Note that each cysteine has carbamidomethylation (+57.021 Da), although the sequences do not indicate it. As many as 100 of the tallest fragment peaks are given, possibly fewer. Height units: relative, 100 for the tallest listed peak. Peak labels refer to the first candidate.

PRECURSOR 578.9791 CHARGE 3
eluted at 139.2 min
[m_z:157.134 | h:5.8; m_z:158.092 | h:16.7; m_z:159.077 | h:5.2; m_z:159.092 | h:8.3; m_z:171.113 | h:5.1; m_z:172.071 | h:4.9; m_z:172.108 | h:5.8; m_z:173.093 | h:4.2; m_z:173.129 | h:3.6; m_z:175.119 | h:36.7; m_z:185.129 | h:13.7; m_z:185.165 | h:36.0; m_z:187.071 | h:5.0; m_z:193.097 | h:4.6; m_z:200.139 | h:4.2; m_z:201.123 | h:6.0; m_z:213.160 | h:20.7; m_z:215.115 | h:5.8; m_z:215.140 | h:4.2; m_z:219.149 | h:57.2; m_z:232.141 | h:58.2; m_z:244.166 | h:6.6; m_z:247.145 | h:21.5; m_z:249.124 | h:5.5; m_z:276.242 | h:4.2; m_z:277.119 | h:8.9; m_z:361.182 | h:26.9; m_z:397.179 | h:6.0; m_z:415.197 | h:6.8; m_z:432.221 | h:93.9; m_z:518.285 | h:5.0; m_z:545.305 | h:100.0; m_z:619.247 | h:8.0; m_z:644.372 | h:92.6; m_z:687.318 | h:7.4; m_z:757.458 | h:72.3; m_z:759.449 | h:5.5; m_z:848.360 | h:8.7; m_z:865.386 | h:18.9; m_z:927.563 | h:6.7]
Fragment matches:
175.119 y1+ +R
232.141 y2+ +G
361.182 y3+ +E
432.221 y4+ +A
545.305 y5+ +L
644.372 y6+ +V
757.458 y7+ +I
927.563 y9+ +GI
247.145 b2+ +FV
865.386 b8+
158.092 y1-NH3+
215.115 y2-NH3+
415.197 y4-NH3+
848.360 b8-NH3+
219.149 a2+
157.134 internal LA-CO
159.077 internal EG-CO
171.113 internal GI
172.071 internal NG
185.129 internal LA
185.165 internal IV-CO
187.071 internal EG
213.160 internal IV
249.124 internal FE-CO
277.119 internal FE
First choice: FVFENGNGIIVLAEGR
Confidence: 99%
Backbone bonds with an ion: 10 of 15
Neutral mass: 1733.915 Da
Order taken from the database: F1-V2, F3-N7

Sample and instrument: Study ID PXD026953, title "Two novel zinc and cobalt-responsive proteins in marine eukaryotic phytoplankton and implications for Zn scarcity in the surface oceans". Conditions of this sample: organism: Thalassiosira pseudonana; strain: CCMP1335; material: whole cells; treatment: cobalt added (no zinc); time: log phase; medium: EDTA-buffered trace metal seawater medium. Peptides were produced with trypsin as the protease. Note that the instrument was Q Exactive.